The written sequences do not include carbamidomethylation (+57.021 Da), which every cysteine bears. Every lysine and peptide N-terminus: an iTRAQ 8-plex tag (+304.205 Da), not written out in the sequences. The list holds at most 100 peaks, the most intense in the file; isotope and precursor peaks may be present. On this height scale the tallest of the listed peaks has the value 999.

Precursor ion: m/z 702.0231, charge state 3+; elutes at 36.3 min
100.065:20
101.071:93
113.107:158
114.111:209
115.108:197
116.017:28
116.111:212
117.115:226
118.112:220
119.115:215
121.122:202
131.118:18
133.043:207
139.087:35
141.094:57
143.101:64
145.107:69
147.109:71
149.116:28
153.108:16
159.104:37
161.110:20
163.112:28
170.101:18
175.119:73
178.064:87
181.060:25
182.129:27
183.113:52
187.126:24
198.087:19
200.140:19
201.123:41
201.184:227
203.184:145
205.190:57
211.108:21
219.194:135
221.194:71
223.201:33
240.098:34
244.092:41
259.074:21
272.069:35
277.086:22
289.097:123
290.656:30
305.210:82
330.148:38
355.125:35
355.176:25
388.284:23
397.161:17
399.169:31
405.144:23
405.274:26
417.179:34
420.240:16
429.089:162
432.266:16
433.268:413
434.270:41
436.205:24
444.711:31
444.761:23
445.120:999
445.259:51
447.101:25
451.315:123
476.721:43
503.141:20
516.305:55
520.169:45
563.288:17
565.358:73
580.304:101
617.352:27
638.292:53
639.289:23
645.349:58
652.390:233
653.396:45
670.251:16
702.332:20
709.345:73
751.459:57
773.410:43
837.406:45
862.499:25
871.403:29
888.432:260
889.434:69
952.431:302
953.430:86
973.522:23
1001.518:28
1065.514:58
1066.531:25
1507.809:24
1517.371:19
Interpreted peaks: 433.27 is b1, 952.43 is b5, 888.43 is b5-CH4SO, 652.39 is y3, 117.12 is reporter, 118.11 is reporter, 119.12 is reporter, 116.11 is reporter, 114.11 is reporter, 133.04 is C(cam) immonium, 121.12 is reporter, 115.11 is reporter, 113.11 is reporter, 451.32 is y1, 580.30 is b2, 101.07 is Q immonium, 953.43 is b5 iso1, 305.21 is tag ion, 709.35 is b3, 565.36 is y2, 889.43 is b5-CH4SO iso1, 1065.51 is b6, 645.35 is b3-CH4SO, 751.46 is y4, 516.31 is b2-CH4SO, 837.41 is b4, 520.17 is int M[+15.9949]EQD, 653.40 is y3 iso1, 773.41 is b4-CH4SO, 434.27 is b1 iso1, 1001.52 is b6-CH4SO, 405.27 is a1, 1066.53 is b6 iso1, 405.14 is int M[+15.9949]EQ
Rank 1: QM[+15.9949]EQDLCQVSNK
Confidence: confident
Modifications: oxidation on M2; Chemical formula: C72[13C]14H146N24[15N]2O30S2; Intensity explained: 53%; Bond coverage: 10 of 11; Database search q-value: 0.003; Protein match: A-kinase anchor protein 13 (Akap13, F1M3G7); Precursor neutral mass: 2103.047 Da

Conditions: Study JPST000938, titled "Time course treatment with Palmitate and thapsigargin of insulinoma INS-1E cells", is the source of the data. The sample derives from Rattus rattus. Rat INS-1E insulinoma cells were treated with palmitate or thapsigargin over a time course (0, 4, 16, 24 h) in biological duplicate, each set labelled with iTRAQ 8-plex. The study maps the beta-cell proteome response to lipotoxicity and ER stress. The sample: material: INS-1E insulinoma cells; strain: INS-1E. Cleaved with trypsin. Spectra were recorded on LTQ Orbitrap Velos using HCD fragmentation.